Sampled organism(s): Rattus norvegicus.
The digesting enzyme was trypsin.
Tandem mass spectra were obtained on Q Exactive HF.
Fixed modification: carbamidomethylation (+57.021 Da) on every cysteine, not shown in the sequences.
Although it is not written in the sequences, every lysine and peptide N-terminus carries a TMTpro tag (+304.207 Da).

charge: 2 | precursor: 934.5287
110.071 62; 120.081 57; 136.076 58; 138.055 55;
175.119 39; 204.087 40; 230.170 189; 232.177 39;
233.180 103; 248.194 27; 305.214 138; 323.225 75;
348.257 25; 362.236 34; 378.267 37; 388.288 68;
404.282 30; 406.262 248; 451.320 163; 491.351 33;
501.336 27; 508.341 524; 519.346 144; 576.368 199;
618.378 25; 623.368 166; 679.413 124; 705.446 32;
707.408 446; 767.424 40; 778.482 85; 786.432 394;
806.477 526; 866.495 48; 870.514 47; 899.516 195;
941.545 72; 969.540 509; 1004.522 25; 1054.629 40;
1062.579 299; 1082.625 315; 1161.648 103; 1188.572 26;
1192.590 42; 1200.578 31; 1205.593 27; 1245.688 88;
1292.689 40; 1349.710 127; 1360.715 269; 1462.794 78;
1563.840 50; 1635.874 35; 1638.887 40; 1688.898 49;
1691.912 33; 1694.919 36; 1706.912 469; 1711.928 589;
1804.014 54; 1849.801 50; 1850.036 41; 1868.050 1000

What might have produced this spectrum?
TLGMVYIYDGK (0.99)

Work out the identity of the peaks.
- y1, 451.320
- y2, 508.341
- y3, 623.368
- y4, 786.432
- y5, 899.516
- y6, 1062.579
- y7, 1161.648
- y8, 1292.689
- y9, 1349.710
- y10, 1462.794
- b1, 406.262
- b2, 519.346
- b3, 576.368
- b4, 707.408
- b5, 806.477
- b6, 969.540
- b7, 1082.625
- b8, 1245.688
- b9, 1360.715
- b2-18, 501.336
- a1, 378.267
- a2, 491.351
- a4, 679.413
- a5, 778.482
- a6, 941.545
- a7, 1054.629
- prec, 1868.050
- Y immonium, 136.076
- whole tag, 305.214

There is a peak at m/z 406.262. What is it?
Ion: b1. m/z: 406.262. Corresponds to the first residue (T), charge 1+.

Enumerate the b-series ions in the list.
b1, b2, b3, b4, b5, b6, b7, b8 and b9.

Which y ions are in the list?
y1, y2, y3, y4, y5, y6, y7, y8, y9 and y10.

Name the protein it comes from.
Integrin subunit alpha V (Itgav, F1LZX9), residues 279 to 289 (shared; other genes: 1).